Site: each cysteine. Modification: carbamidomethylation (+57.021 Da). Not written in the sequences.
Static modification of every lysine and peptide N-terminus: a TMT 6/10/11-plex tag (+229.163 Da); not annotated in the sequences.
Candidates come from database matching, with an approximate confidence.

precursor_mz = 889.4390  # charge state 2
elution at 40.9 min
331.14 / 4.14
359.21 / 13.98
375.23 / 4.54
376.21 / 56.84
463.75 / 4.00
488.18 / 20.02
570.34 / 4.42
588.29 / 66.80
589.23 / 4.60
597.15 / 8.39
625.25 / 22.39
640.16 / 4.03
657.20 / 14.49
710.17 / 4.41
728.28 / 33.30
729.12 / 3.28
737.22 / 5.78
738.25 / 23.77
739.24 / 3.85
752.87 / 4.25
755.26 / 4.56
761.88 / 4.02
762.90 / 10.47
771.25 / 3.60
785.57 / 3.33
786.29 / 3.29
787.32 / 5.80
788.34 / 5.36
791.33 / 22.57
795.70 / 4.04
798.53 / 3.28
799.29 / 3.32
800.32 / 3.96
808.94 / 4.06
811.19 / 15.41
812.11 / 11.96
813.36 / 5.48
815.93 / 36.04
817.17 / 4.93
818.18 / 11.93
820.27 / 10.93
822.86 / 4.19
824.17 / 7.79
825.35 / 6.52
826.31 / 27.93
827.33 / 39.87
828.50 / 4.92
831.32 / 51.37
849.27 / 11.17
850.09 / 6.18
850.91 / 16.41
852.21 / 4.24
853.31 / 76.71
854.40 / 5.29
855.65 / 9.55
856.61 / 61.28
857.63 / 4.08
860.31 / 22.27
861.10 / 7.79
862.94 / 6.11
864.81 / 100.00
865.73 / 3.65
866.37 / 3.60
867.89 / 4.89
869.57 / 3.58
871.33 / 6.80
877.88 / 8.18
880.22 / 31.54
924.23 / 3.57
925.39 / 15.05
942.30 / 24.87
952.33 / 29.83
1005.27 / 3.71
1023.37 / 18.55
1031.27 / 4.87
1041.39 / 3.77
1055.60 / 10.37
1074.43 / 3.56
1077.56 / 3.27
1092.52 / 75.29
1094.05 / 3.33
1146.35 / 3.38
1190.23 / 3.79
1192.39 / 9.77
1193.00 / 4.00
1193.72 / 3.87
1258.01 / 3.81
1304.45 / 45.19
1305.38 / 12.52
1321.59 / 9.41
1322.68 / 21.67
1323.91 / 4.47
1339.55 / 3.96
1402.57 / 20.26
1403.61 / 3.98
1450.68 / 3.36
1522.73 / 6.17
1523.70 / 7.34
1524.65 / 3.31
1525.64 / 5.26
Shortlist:
- EEHLDVAS(ph)PDK, high, 99%
Formula: C68[13C]8H123N16[15N]2O28P; Error: -3.7 ppm; Cleavages seen: 7 of 10; Protein match: Lethal(3)malignant brain tumor-like protein 2 (L3MBTL2, Q969R5); Residues: 676-686; Organism: Homo sapiens; Neutral mass: 1776.863 Da; Residues whose order the peaks leave open: E1-E2, L4-D5, P9-D10
Ion assignments: a_1 (331.14), b_1 or y_1-NH3 (359.21), y_1 (376.21), b_2 (488.18), y_3-H2O (570.34), y_3 (588.29), y_3 13C (589.23), a_3 (597.15), b_3 (625.25), y_4-H3PO4 (657.20), y_5-H3PO4 (728.28), y_5-H3PO4 13C (729.12), y_4-H2O (737.22), b_4 or y_4-NH3 (738.25), y_4 (755.26), y_5 (826.31), y_6-H3PO4 (827.33), y_6-H3PO4 13C (828.50), b_5 (853.31), b_5 13C (854.40), prec-H2O++ (880.22), y_6 (925.39), y_7-H3PO4 (942.30), b_6 (952.33), b_7 or y_7-NH3 (1023.37), y_8-H3PO4 (1055.60), b_8-H3PO4 (1092.52), b_10-H3PO4 (1304.45), b_10-H3PO4 13C (1305.38), y_10-H3PO4 (1321.59), b_10 (1402.57), b_10 13C (1403.61)

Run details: The material is from Homo sapiens. Recorded for this sample: strain: HEK293T; material: cells; extract: phosphopeptide enrichment (Fe-NTA); fraction: 2. Protein digestion was performed with trypsin. Acquisition details: instrument Orbitrap Fusion Lumos, fragmentation CID. Fragment m/z values are accurate only to about 0.5.